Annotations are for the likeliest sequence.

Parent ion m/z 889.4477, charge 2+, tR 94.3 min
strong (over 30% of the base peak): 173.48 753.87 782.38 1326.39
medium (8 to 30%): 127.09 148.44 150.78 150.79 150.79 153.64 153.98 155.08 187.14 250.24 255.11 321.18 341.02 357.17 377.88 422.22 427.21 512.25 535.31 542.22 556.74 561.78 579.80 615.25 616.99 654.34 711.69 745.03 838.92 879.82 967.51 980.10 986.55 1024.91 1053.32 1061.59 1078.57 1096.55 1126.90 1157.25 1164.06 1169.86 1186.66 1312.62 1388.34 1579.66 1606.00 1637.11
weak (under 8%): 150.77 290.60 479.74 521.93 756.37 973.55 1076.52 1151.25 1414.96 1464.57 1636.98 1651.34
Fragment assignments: 187.14 is a2; 321.18 is y3; 422.22 is y4; 535.31 is y5; 753.87 is y14 2+; 782.38 is y15 2+; 838.92 is y16 2+; 967.51 is y9; 1096.55 is y10; 1312.62 is y12
Interpretation: TLGPPSEEDLGFITSSK
Posterior probability: 0.99
Alternative assignments: none in contention
Modifications: none; Molecular formula: C78H124N18O29; Calculated mass: 1776.8782 Da; Mass error: +1.5 ppm; Backbone bonds with an ion: 9 of 16; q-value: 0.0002; From protein: Mitogen-activated protein kinase (CHLRE_12g508900v5, A8IKD6); Residues: 260-276; Species: Chlamydomonas reinhardtii; Stretches of unproven order: S6-E7, D9-F12, S15-K17

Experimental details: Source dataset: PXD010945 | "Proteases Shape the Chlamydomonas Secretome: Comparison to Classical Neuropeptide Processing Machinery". Species of origin: Chlamydomonas reinhardtii. Experimental condition: material: soluble secretome of mating gametes; extract: SDS-PAGE gel slice, tryptic digest. Digested with trypsin. Peptides were fragmented with HCD and the spectra were recorded on Orbitrap Fusion.